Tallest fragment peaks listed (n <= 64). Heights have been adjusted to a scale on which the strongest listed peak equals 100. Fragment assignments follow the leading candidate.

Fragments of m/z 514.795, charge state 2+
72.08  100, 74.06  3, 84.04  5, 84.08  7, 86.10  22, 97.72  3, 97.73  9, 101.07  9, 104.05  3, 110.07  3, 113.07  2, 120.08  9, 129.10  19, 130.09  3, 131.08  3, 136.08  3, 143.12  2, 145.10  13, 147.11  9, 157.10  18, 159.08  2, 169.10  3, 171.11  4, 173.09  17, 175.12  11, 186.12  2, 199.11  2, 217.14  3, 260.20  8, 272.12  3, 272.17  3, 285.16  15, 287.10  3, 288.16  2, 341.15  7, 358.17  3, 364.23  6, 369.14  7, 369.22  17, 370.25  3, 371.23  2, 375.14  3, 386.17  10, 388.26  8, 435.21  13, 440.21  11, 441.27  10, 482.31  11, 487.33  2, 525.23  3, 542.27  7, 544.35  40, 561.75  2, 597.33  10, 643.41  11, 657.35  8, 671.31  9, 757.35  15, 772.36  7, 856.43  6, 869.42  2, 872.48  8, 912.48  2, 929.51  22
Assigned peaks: y1 +K 147.11, y2 +L 260.20, y3 +Q 388.26, y4 +V 487.33, y5 +G 544.35, y6 +V 643.41, y8 +DN 872.48, y9 +G 929.51, b2 +VG 157.10, b3 +D 272.12, b4 +N 386.17, y1-NH3 130.09, y3-H2O 370.25, y3-NH3 371.23, y9-NH3 912.48, b4-NH3 369.14, b6-NH3 525.23, a2 129.10, a4 358.17, internal GVQ 285.16, internal GDN 287.10, imm(V) 72.08, imm(Q-NH3) 84.04, imm(K-NH3) 84.08, imm(L/I) 86.10, imm(Q) 101.07
Ranking:
  VGDNVGVQLK, 99%
PTMs: none
Formula: C44H77N13O15
Theoretical neutral mass: 1027.5662 Da
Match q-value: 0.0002
Protein: H15 domain-containing protein (NEMVEDRAFT_v1g8260, A7T1K9)
Position in protein: 43-52
Taxon: Nematostella vectensis
Precursor neutral mass: 1027.575 Da
Stretches of unproven order: none
Looks chimeric with: TAVC[Carbamidomethyl]DIPPR [z=2] - b2 173.09, y1 175.12, y2 272.17, y3 369.22, y4 482.31, y5 597.33, b7 757.35, y7 856.43

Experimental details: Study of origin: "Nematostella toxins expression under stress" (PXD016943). The sample comes from Nematostella vectensis. The sample: material: whole polyps (3 females pooled); strain: North Carolina population; treatment: control (20 °C, normal conditions). Proteins were subjected to digestion with trypsin. Measured on Q Exactive (HCD).